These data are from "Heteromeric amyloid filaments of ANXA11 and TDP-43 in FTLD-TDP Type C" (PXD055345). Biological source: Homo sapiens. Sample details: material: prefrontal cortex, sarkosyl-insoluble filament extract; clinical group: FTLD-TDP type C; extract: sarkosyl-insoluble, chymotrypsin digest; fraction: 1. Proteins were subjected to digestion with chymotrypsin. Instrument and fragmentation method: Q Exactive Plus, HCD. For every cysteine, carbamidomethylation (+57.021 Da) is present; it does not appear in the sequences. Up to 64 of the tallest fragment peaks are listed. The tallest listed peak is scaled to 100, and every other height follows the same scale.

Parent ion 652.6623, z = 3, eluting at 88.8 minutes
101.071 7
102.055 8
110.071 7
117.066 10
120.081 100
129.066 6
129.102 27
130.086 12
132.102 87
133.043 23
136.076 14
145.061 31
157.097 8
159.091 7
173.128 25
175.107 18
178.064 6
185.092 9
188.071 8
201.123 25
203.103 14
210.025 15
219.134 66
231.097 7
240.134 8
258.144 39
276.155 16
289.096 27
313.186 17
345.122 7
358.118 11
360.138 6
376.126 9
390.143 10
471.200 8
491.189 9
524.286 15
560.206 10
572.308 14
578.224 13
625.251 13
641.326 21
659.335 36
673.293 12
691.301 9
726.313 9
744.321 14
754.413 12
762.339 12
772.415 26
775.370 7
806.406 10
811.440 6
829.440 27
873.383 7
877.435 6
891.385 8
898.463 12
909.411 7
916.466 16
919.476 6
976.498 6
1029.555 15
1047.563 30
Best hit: TTCQSIAFPSKTSASIGSL (high, 99%)
Mods: only the fixed ones
Elemental formula: C83H138N22O30S
Calculated mass: 1954.9670 Da
Explained intensity: 64%
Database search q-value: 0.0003
Protein: Myelin proteolipid protein (PLP1, P60201)
Position in protein: 182-200
Protein's organism: Homo sapiens
Fragment assignments: 101.071 imm. Q, 117.066 int GS-CO, 120.081 imm. F, 132.102 y1, 133.043 imm. C(cam), 145.061 int GS, 175.107 a2, 185.092 b2-H2O, 201.123 y2-H2O, 203.103 b2, 219.134 y2, 258.144 y3-H2O, 276.155 y3, 289.096 int CQ, 313.186 int PSK, 345.122 b3-H2O, 358.118 int CQS-H2O, 376.126 int CQS, 390.143 int TCQ, 491.189 b4, 524.286 y11 2+, 560.206 b5-H2O, 578.224 b5, 673.293 b6-H2O, 691.301 b6, 744.321 b7-H2O, 762.339 b7, 775.370 b15-H2O 2+, 877.435 y17 2+, 891.385 b8-H2O, 909.411 b8, 1029.555 y11-H2O, 1047.563 y11